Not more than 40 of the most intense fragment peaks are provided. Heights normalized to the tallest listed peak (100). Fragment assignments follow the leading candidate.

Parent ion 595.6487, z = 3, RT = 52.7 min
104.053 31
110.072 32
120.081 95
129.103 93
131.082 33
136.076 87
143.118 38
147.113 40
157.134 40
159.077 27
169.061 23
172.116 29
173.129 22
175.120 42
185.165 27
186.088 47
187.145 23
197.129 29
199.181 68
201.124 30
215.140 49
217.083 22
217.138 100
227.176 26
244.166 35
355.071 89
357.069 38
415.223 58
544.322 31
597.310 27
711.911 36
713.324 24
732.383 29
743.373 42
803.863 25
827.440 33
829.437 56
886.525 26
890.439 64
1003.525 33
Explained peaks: 415.223 [y8²⁺], 829.437 [y8], 175.120 [y1], 157.134 [a2], 544.322 [y5], 104.053 [Imm-M], 732.383 [y7]
Sequence: AIGILTSGGDAPGMNAAIR
Chance of being right: 60%
Also possible: none in contention

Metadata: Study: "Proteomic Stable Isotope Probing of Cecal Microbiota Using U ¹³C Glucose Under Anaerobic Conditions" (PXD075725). Sample details: organism: mouse cecal microbiota; treatment: 100% U-13C glucose labelling; medium: deoxygenated M9 medium with 0.3 g/L sodium thioglycolate; setting: anaerobic incubation. The protease used was trypsin. The fragmentation method was HCD, and the measurements were made on Orbitrap Fusion Lumos.